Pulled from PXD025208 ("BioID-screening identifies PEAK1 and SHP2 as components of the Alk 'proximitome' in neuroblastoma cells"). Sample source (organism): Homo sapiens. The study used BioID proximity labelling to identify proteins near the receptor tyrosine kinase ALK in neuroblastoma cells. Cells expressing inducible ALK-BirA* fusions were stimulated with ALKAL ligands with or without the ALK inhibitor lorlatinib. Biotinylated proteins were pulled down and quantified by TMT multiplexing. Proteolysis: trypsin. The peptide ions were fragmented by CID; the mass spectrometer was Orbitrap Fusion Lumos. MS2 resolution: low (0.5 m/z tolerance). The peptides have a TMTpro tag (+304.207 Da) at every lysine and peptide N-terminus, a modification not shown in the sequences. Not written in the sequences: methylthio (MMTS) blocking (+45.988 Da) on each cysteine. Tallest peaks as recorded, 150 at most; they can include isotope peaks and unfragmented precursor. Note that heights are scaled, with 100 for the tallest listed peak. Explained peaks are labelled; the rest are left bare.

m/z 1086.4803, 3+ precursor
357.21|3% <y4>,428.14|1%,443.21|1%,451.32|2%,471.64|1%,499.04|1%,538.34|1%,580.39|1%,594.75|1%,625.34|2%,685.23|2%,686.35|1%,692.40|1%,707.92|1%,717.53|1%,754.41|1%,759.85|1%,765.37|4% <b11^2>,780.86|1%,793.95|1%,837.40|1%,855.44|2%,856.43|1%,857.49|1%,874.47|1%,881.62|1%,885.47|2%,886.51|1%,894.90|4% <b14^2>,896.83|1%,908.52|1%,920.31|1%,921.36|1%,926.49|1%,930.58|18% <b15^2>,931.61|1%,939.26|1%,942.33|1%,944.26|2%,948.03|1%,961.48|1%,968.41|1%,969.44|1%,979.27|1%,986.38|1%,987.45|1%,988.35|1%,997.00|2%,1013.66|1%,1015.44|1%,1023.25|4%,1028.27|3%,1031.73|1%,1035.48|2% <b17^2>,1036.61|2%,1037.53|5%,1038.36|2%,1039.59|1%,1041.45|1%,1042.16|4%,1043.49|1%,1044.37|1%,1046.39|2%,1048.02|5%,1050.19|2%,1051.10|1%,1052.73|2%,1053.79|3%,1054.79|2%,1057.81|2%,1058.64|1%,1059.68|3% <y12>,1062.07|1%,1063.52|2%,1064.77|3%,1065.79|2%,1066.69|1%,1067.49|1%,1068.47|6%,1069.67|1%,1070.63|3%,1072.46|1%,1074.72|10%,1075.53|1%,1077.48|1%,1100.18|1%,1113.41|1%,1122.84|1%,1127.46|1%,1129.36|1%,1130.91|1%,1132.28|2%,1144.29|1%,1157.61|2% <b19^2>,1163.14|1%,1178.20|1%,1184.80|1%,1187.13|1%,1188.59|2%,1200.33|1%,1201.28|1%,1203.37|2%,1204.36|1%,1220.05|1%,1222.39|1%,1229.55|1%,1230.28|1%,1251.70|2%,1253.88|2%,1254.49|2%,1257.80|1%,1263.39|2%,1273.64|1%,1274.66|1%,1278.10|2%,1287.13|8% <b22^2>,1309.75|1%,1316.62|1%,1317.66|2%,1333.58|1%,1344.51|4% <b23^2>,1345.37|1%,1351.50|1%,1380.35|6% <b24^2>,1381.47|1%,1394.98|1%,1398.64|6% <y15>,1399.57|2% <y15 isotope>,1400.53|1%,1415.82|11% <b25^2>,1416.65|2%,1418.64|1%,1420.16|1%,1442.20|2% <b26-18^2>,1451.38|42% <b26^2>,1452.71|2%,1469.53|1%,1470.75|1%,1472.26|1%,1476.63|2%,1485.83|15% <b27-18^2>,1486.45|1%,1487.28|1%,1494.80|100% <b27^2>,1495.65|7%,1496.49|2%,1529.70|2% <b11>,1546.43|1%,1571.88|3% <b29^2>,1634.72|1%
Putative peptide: NSHELGPCPEDGSDAPLEDSTADAAASPGP
Chance of being right: 99%
Not ruled out: -
Modifications: only the fixed ones | Formula: C127[13C]7H206N34[15N]2O54S2 | Explained intensity: 55% | Backbone bonds with an ion: 13 of 29 | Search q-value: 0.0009 | Taxon: Homo sapiens | Order not fixed by the main ion series: N1-D11, G12-D14, P16-L17, S20-A22, P28-G29